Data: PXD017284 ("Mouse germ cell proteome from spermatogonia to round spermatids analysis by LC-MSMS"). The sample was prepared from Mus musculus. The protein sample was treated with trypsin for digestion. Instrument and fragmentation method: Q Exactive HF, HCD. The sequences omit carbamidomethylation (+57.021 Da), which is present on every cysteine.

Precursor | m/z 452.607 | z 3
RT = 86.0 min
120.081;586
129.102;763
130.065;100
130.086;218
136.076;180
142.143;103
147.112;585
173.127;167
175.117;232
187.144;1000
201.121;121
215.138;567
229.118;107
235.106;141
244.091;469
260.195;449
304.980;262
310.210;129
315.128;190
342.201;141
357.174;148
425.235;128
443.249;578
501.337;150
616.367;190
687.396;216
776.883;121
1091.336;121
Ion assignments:
y1-H2O	129.102
y1-NH3	130.086
y1	147.112
y3++	187.144
int(LD-CO)	201.121
b2	215.138
int(LD)	229.118
int(ADG)	244.091
y2	260.195
b3-H2O	310.210
int(ADGA)	315.128
int(LLD)	342.201
int(LADG)	357.174
b4-H2O	425.235
b4	443.249
y5	501.337
y6	616.367
y7	687.396
Proposed peptide: TLLDILADGAILK
ID confidence: 99%
Elemental formula: C62H110N14O19
Matched intensity: 75%
Bonds covered: 8 of 12
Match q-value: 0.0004
From protein: Exonuclease 3'-5' domain-containing protein 2 (Exd2, Q8VEG4)
Residues: 180-192
Residues whose order the peaks leave open: T1-L2, L3-D4, G9-A10